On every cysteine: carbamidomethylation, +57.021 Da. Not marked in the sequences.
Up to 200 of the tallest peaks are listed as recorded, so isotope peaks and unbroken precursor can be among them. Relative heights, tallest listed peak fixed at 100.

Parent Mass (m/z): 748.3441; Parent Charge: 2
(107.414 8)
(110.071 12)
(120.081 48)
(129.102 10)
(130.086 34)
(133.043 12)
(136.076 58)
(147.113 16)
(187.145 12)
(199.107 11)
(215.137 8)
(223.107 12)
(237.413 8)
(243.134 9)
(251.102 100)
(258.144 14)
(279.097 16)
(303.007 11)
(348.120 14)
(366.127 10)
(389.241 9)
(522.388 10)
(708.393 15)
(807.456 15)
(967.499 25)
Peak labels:
147.113 y1
389.241 y3
708.393 y6
807.456 y7
967.499 y8
279.097 b2
366.127 b3
129.102 y1-H2O
130.086 y1-NH3
258.144 y2-H2O
348.120 b3-H2O
251.102 a2
215.137 internal LE-CO
243.134 internal LE
120.081 F immonium
133.043 C(cam) immonium
136.076 Y immonium
Assignment: DYSYCVATFLEK
Reliability: high
Alternatives: none close
Mods: only the fixed ones; Error: +2.4 ppm; Intensity explained: 83%; Cleavages seen: 7 of 11; Neutral mass: 1494.674 Da; Order not shown by the fragments: D1-Y2, A7-F9, L10-E11

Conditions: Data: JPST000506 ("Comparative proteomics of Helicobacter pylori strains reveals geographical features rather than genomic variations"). The sample: organism: Helicobacter pylori. Cleaved with trypsin.